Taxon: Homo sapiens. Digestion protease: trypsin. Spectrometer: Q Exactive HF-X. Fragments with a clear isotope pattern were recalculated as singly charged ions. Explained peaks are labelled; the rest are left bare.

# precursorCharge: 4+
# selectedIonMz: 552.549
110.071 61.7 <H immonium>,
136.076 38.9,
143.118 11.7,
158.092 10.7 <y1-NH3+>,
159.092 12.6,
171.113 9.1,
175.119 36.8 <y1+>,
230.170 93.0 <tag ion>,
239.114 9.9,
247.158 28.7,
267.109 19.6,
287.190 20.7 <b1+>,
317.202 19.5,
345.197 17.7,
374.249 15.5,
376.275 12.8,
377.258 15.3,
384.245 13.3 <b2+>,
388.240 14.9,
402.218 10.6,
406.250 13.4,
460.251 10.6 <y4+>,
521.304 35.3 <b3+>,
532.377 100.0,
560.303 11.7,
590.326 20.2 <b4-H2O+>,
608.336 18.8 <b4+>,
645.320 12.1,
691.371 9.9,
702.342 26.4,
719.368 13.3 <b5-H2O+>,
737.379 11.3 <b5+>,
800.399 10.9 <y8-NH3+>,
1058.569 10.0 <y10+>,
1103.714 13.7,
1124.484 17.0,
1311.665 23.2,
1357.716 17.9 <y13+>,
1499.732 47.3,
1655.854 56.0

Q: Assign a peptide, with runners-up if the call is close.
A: [+229.1629]-GPHSELGLELQGGSRPTSR (almost certain, 99%)

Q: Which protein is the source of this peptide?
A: Beta/gamma crystallin domain-containing protein 2 (CRYBG2, Q8N1P7), residues 885 to 903.

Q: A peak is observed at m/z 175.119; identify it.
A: Assignment for m/z 175.119: y1+, i.e. the last residue (R), charge 1+.

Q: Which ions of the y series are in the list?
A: y1, y4, y10 and y13.